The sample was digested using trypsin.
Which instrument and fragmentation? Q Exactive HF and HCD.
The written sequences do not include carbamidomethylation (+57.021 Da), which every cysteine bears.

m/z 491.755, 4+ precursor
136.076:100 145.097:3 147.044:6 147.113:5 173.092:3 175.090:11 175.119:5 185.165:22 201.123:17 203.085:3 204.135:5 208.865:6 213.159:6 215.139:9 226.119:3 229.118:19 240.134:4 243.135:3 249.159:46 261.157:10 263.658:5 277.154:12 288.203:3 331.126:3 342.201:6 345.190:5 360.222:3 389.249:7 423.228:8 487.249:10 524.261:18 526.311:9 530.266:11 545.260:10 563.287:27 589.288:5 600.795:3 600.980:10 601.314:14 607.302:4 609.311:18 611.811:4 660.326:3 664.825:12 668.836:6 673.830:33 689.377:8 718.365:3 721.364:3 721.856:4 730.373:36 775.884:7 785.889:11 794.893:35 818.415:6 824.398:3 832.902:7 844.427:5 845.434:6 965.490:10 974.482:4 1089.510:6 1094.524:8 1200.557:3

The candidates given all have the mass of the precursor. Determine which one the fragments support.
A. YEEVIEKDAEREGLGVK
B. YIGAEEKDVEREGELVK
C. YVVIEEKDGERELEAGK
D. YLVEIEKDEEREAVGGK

D
The b and y ions that match come to 2 for A, 5 for B, 4 for C and 19 for D.

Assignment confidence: near certain
Ions assigned:
m/z 136.08: imm Y
m/z 147.11: y1+
m/z 185.17: internal-LV-CO
m/z 201.12: internal-VE-CO
m/z 204.14: y2+
m/z 213.16: internal-LV
m/z 215.14: internal-EI-CO
m/z 229.12: internal-VE
m/z 243.14: internal-EI
m/z 249.16: a2+
m/z 261.16: y3+
m/z 277.15: b2+
m/z 342.20: internal-LVE
m/z 360.22: y4+
m/z 423.23: y8++
m/z 487.25: y13+++
m/z 530.27: y14+++
m/z 545.26: y10++
m/z 563.29: y15+++
m/z 600.80: y11-NH3++
m/z 600.98: y16+++
m/z 601.31: y16+++ M+1
m/z 609.31: y11++
m/z 664.83: y12-H2O++
m/z 673.83: y12++
m/z 721.36: y13-H2O++
m/z 721.86: y13-NH3++
m/z 730.37: y13++
m/z 785.89: y14-H2O++
m/z 794.89: y14++
m/z 844.43: y15++
m/z 845.43: y8+
m/z 974.48: y9+
m/z 1089.51: y10+